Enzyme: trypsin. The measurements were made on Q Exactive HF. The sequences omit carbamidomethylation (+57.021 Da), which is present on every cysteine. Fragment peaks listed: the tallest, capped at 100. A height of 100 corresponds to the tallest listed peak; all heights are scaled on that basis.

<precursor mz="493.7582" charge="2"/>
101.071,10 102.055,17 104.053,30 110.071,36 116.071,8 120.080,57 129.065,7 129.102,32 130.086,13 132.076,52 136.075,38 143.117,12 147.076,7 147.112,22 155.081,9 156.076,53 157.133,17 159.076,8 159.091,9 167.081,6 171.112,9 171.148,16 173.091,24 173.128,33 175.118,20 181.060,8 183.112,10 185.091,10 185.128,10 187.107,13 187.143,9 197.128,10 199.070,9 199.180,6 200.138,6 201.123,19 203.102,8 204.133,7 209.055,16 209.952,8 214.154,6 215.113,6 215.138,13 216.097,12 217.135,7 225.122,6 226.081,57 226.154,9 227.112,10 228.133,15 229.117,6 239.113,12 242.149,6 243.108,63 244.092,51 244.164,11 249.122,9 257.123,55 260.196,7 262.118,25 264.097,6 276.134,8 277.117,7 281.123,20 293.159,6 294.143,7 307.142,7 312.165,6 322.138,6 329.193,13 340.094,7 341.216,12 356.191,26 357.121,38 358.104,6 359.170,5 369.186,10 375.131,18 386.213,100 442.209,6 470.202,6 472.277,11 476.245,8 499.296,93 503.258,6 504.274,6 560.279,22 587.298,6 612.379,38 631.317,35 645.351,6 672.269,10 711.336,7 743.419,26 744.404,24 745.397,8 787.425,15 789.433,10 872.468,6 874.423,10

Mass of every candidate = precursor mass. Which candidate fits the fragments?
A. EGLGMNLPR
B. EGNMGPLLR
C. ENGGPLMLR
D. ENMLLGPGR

(D)
Ion matches (b and y): 2 for A, 1 for B, 3 for C and 8 for D.

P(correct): 99%
Peak labels: y4 = 386.213; y5 = 499.296; b2-H2O = 226.081; b2 = 244.092; y6 = 612.379; b3-H2O = 357.121; immonium M = 104.053; y7 = 743.419; y1 = 175.118; b3 = 375.131; a1 = 102.055; y3 = 329.193; a2 = 216.097; y4-NH3 = 369.186; b4-H2O = 470.202; y2-NH3 = 215.113; b3-NH3 = 358.104; y3-NH3 = 312.165; internal NML = 359.170